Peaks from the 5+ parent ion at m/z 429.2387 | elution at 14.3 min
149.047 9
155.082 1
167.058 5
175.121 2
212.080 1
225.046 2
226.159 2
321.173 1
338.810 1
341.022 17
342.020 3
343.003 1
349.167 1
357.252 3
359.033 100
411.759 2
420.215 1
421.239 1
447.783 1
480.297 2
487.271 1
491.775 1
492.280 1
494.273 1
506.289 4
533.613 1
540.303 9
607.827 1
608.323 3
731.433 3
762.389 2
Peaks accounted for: 175.121: y1 +R, 506.289: y4 +PPH, 731.433: y6 +PK, 491.775: y9++ +GGH, 540.303: y10++ +P, 494.273: b6, 608.323: b8 +GG, 762.389: b10 +PG, 492.280: y9++ isotope
Best match: GGPKPGGGPGLSTPGGHPKPPHR (0.90)
PTMs: none | Precursor mass error: +15.3 ppm | Bond coverage: 8 of 22 | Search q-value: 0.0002 | From protein: Splicing factor, proline- and glutamine-rich (SFPQ, P23246) | Location: 214-236 | Taxon: Homo sapiens | Observed mass: 2141.157 Da | Termini: one end was not made by the enzyme

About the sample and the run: The biological material was derived from Homo sapiens. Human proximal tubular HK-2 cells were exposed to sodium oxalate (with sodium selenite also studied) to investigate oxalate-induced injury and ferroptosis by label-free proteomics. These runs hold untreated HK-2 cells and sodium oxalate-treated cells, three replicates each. The sample: strain: HK-2; material: cells. Protein digestion was performed with trypsin. For these measurements the instrument was Q Exactive and fragmentation was done by HCD.